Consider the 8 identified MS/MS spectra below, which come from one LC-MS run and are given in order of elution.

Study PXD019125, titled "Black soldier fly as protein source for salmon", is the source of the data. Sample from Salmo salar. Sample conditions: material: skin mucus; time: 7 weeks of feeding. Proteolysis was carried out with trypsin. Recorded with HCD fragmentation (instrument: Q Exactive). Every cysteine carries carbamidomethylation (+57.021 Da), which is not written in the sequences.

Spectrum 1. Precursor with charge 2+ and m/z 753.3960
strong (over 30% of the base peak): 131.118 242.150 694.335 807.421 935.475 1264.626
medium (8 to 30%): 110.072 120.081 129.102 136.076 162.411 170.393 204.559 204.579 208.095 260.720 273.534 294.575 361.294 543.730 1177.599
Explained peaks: b2 (242.150) | y6 (694.335) | y7 (807.421) | y8 (935.475) | y10 (1177.599) | y11 (1264.626)
Top candidate: LQSEIQITSTETR [strong]
Calculated monoisotopic mass: 1504.7733 Da; Error: +2.8 ppm

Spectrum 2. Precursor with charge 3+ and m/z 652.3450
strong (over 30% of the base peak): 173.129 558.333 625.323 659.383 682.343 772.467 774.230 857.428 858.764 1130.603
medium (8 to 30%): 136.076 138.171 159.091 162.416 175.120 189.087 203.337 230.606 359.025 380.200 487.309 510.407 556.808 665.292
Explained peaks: a2 (173.129) | y1 (175.120) | y10-H2O^2+ (556.808) | y5 (558.333) | y6 (659.383) | y7 (772.467) | y10 (1130.603)
Top candidate: LSSELSAHTQEITALQAR [strong]
Calculated monoisotopic mass: 1954.0120 Da; Error: +0.6 ppm

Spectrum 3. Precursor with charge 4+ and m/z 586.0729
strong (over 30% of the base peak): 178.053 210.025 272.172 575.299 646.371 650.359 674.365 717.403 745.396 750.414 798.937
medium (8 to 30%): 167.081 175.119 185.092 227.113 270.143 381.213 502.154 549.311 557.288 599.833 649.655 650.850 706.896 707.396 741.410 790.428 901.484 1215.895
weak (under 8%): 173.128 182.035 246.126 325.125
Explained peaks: PS-H2O internal (167.081) | y1 (175.119) | PS internal (185.092) | b2-NH3 (227.113) | y2 (272.172) | y10^2+ (549.311) | b5-H2O (557.288) | b5 (575.299) | y11^2+ (599.833) | a6 (646.371) | y12^2+ (650.359) | b6 (674.365) | y13^2+ (706.896) | y13^2+ 13C (707.396) | a7 (717.403) | y14-H2O^2+ (741.410) | b7 (745.396) | y14^2+ (750.414) | y15-NH3^2+ (790.428) | y15^2+ (798.937)
Top candidate: SRPFSVAPSLTTTTALGPREPR [strong]
Calculated monoisotopic mass: 2340.2550 Da; Error: +3.2 ppm

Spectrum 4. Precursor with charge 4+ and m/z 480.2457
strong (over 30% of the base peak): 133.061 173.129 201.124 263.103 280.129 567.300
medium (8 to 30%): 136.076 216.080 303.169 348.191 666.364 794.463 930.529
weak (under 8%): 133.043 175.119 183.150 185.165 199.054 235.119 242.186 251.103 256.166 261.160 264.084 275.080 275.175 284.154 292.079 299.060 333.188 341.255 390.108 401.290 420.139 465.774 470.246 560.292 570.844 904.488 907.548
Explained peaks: a1 (133.043) | imm. Y (136.076) | y1 (175.119) | a2 (264.084) | y5^2+ (284.154) | b2 (292.079) | y3 (333.188) | VIK internal (341.255) | b3 (420.139) | y4 (470.246) | y5 (567.300) | y6 (666.364) | y7 (794.463) | y8 (907.548)
Top candidate: CMQLTDYVIKVPHSAR [very strong]
Calculated monoisotopic mass: 1916.9601 Da; Error: -3.3 ppm

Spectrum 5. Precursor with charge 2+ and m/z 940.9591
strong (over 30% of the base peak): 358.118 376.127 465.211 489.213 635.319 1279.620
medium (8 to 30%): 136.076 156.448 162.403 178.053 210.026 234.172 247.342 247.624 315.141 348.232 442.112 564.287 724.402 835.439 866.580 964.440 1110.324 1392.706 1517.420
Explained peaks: b3-H2O (358.118) | b3 (376.127) | y4 (465.211) | b4 (489.213) | y5 (564.287) | y6 (635.319) | y8 (835.439) | y12 (1279.620) | y13 (1392.706)
Top candidate: CSQLLTDDITVAVSCAK [strong]
Calculated monoisotopic mass: 1879.9019 Da; Error: +0.9 ppm

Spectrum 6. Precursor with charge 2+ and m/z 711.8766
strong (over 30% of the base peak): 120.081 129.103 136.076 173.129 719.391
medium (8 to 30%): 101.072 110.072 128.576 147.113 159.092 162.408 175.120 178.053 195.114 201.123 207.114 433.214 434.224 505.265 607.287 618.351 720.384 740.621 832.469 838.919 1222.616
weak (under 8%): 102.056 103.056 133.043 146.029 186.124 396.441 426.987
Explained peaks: imm. E (102.056) | imm. F (120.081) | y1-H2O (129.103) | y1 (147.113) | a2 (173.129) | b2 (201.123) | y4 (434.224) | y5 (505.265) | y6 (618.351) | y7 (719.391) | y8 (832.469) | y11 (1222.616)
Top candidate: TVENFITLATGEK [very strong]
Calculated monoisotopic mass: 1421.7402 Da; Error: -1.1 ppm

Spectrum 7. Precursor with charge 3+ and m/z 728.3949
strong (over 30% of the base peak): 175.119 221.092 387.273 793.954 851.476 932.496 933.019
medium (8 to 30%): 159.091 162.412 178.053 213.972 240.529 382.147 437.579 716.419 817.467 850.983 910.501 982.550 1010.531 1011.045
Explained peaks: y1 (175.119) | b2 (221.092) | y3 (387.273) | y6 (716.419) | y14^2+ (793.954) | y7 (817.467) | y15^2+ (850.983) | y16^2+ (932.496)
Top candidate: YGVYNPNRVFGVTTLDIVR [strong]
Calculated monoisotopic mass: 2182.1535 Da; Error: +4.3 ppm

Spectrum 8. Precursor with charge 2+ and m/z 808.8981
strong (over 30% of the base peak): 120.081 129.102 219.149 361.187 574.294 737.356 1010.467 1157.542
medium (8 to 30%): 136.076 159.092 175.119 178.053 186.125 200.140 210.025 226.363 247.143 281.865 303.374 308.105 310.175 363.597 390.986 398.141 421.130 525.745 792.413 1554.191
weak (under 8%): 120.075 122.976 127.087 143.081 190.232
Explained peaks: imm. F (120.081) | imm. Y (136.076) | y1 (175.119) | a2 (219.149) | b2 (247.143) | FC internal (308.105) | b3 (361.187) | y5 (574.294) | y6 (737.356) | y8 (1010.467) | y9 (1157.542)
Top candidate: VFNVFCLYGNVER [very strong]
Calculated monoisotopic mass: 1615.7817 Da; Error: -0.0 ppm